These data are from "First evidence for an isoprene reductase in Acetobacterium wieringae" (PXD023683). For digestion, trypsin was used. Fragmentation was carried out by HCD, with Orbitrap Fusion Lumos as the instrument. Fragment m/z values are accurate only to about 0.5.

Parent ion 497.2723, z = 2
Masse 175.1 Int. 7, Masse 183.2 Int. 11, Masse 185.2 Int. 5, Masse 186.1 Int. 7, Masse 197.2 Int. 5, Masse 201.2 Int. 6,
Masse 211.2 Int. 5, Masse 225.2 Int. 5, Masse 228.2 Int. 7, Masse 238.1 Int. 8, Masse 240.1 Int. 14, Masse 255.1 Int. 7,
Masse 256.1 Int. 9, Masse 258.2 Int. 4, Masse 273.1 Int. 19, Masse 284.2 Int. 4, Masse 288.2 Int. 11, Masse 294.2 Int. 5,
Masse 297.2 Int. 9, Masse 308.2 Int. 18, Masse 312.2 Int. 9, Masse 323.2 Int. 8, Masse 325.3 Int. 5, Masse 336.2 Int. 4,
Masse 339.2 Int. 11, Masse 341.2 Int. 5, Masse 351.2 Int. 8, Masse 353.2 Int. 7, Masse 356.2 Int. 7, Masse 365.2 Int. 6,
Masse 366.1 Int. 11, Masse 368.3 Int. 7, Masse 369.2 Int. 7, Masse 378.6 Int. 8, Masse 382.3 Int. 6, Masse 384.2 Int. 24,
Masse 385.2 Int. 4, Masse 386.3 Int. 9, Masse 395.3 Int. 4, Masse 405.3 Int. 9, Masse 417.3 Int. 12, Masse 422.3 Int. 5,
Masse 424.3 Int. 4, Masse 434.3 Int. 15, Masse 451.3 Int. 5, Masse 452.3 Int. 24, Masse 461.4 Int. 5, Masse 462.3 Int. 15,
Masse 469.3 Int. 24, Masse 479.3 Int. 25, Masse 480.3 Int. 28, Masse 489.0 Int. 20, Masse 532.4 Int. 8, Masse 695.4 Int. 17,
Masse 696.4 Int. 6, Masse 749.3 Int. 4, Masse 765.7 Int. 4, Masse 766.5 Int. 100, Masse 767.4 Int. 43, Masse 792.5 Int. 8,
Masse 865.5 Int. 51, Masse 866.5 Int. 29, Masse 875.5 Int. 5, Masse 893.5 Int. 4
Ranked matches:
1) KVAYDELR	0.99
Modifications: none | Matched intensity: 42% | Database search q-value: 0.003 | Precursor neutral mass: 992.530 Da | Stretches of unproven order: none
Fragment matches: 175.1: y1+, 211.2: b2-NH3+, 228.2: b2+, 288.2: y2+, 417.3: y3+, 434.3: a4+, 462.3: b4+, 532.4: y4+, 695.4: y5+, 696.4: y5+ M+1, 749.3: y6-NH3+, 766.5: y6+, 767.4: y6+ M+1, 865.5: y7+, 866.5: y7+ M+1